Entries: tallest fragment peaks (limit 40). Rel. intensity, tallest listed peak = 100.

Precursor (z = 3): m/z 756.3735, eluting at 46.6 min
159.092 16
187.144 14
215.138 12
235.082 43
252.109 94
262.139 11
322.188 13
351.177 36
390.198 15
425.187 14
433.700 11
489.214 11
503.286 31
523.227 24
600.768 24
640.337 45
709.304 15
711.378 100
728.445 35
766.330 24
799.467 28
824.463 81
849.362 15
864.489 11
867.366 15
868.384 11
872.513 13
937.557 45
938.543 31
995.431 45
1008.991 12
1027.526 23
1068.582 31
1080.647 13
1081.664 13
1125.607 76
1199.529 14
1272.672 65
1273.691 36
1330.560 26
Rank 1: NHVGDWGTQFGMLIAHLQDK
Posterior probability: 99%
Bonds covered: 16 of 19
Annotated peaks: y2 (262.139), y3 (390.198), y4 (503.286), y5 (640.337), y6 (711.378), y7 (824.463), y8 (937.557), y9 (1068.582), y10 (1125.607), y11 (1272.672), b2 (252.109), b3 (351.177), b5 (523.227), b6 (709.304), b7 (766.330), b8 (867.366), b9 (995.431), b11 (1199.529), b12 (1330.560), b2-NH3 (235.082), b8-H2O (849.362), b8-H2O++ (425.187), b9-H2O++ (489.214), internal-IAH (322.188), imm. W (159.092)

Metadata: Sample source (organism): Homo sapiens. The sample: run type: fraction series; strain: Hep3B; material: cells; health: hepatocellular carcinoma; method: Q Exactive, data-dependent LC-MS/MS; fraction: fraction 18. How were the ions fragmented? By HCD.